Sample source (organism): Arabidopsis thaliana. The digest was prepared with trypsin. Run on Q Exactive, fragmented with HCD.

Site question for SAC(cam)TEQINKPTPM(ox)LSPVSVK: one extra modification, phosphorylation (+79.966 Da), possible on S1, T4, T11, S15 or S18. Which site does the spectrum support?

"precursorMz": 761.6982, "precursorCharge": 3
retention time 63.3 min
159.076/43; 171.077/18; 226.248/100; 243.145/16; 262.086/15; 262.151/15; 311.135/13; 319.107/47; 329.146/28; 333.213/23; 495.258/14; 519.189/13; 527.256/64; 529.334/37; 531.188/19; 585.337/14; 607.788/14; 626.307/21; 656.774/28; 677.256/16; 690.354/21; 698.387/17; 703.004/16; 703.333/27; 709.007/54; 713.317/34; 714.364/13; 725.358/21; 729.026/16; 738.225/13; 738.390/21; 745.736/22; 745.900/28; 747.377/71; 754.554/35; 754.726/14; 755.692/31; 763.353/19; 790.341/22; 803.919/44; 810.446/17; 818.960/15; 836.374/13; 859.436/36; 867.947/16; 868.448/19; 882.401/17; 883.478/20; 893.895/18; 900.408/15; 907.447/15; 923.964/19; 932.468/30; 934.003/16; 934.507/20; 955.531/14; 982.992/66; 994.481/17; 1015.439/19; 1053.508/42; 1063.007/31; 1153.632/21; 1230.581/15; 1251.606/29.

When tested against y3+ at 333.213 and y5+ at 529.334, the placement at S15 holds and the placement at S18 does not. The ions y9++ at 527.256, y9+ at 1053.508 and b11+ at 1230.581 fit S15 and not T11. y9++ at 527.256, y13++ at 747.377 and y14++ at 803.919: consistent with S15, not with T4. So it is S15: SAC(cam)TEQINKPTPM(ox)LS(ph)PVSVK.

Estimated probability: 99%
Fragment annotation: y13++ = 747.377, y17++ = 982.992, y9++ = 527.256, y18+++ = 709.007, b3+ = 319.107, y14++ = 803.919, b2+ = 159.076, y9+ = 1053.508, y5+ = 529.334, y15-NH3++ = 859.436, precursor-H2O+++ = 755.692, y18++ = 1063.007, y16++ = 932.468, y11+ = 1251.606, y3+ = 333.213, b7+ = 790.341, y11-H3PO4+ = 1153.632, y11++ = 626.307, y12++ = 690.354, y17-H3PO4++ isotope = 934.507, y16-H3PO4++ = 883.478, y15++ isotope = 868.448, b5-H2O+ = 531.188, y16-NH3++ = 923.964, y13-H3PO4++ = 698.387, internal NK = 243.145, b6+ = 677.256, y17-H3PO4++ = 934.003, y15++ = 867.947, internal C(cam)T = 262.086, b11+ = 1230.581, y15-H3PO4++ = 818.960, y9-CH4SO++ = 495.258, y9-H3PO4+ = 955.531, internal C(cam)TEQ = 519.189